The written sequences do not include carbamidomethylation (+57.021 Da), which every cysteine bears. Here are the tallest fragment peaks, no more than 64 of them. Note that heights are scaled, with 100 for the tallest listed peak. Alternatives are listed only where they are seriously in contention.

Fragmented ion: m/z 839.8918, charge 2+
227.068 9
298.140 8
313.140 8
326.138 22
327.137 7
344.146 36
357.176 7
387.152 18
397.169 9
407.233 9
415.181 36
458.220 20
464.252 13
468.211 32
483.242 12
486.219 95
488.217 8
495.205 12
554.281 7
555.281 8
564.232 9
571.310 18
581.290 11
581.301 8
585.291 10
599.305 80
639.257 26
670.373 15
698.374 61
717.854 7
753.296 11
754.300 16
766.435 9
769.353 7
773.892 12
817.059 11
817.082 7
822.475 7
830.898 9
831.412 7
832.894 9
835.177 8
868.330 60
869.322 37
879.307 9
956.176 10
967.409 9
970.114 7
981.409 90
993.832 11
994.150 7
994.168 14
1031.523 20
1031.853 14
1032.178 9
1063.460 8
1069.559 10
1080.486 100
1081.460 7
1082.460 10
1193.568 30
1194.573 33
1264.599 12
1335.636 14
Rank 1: EDVAAIVIDNGSGMCK [99%]
Modifications: only the fixed ones; Formula: C68H115N19O26S2; Calculated mass: 1677.7702 Da; Error: -0.7 ppm; Share of listed intensity explained: 68%; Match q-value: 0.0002; Stretches of unproven order: E1-D2, G11-S12, G13-K16
What each peak is:
495.205 y4
639.257 y6
753.296 y7
868.330 y8
981.409 y9
1080.486 y10
1193.568 y11
1264.599 y12
1335.636 y13
717.854 y14(2+)
344.146 b3
415.181 b4
486.219 b5
599.305 b6
698.374 b7
564.232 y5-H2O
1063.460 y10-NH3
227.068 b2-H2O
326.138 b3-H2O
397.169 b4-H2O
468.211 b5-H2O
581.290 b6-H2O
571.310 a6
670.373 a7
830.898 p-H2O(2+)
357.176 internal DVAA
1194.573 y11 isotope

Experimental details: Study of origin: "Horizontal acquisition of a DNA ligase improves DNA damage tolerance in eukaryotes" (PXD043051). Derived from Adineta vaga. Experimental condition: material: whole animal soluble protein extract. Cleavage enzyme: trypsin. The instrument was timsTOF Pro.